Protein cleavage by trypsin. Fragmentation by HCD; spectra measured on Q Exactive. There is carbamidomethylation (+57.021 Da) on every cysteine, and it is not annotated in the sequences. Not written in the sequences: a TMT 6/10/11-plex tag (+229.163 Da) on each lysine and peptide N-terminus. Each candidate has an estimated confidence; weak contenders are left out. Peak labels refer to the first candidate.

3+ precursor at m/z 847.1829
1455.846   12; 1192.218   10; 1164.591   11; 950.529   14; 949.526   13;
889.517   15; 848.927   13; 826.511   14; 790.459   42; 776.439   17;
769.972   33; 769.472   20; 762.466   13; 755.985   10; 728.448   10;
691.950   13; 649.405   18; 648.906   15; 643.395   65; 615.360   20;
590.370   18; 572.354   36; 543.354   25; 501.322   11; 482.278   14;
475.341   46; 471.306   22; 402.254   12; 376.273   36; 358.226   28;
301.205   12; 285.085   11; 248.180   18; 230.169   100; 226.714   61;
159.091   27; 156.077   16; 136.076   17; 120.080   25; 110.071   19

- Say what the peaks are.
  376.273 → y1 +K
475.341 → y2 +V
590.370 → y3 +D
776.439 → y5 +AD
889.517 → y6 +I
301.205 → b1 +A
402.254 → b2 +T
501.322 → b3 +V
615.360 → b4 +N
728.448 → b5 +I
543.354 → b6^2 +K
648.906 → b8^2 +PN
769.472 → b10^2 +LQ
572.354 → y3-H2O
230.169 → intact tag
649.405 → b8^2 isotope
769.972 → b10^2 isotope

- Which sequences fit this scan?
  ATVNIKPNLQIIADDVK
Assignment confidence: high, 99%
Other possibilities: -

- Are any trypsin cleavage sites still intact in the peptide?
  Zero.

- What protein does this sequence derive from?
  Protein ABCI7, chloroplastic (ABCI7, Q9LQK7), residues 398 to 414; number of other genes with the same peptide: 2.